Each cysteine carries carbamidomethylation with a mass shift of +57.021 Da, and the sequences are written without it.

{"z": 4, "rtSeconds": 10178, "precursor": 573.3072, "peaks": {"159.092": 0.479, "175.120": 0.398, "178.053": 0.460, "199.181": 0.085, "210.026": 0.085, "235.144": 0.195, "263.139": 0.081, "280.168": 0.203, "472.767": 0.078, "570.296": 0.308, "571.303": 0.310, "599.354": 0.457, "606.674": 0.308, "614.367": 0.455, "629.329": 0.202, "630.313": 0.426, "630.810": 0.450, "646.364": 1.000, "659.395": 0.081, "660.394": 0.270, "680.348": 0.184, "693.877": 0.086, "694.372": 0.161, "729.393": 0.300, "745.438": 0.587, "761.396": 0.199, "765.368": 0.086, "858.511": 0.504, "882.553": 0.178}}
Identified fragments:
- 175.120: y1
- 599.354: b6
- 629.329: y6-NH3
- 646.364: y6
- 693.877: y13++
- 729.393: y14++
- 745.438: y7
- 858.511: y8
ID: TTPSIVAYANDGEILVGQSAKR (confidence 90%)
PTMs: none
Molecular formula: C99H164N28O34
Calculated monoisotopic mass: 2289.1965 Da
Precursor mass error: +1.4 ppm
Share of listed intensity explained: 41%
Bond coverage: 7 of 21
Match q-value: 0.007
From protein: Chaperone protein DnaK (dnaK, Q88DU2)
Organism: Pseudomonas putida

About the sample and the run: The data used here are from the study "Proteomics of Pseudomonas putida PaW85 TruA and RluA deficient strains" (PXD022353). Organism: Pseudomonas putida KT2440. The digestion used trypsin. Mass spectrometer: LTQ Orbitrap XL.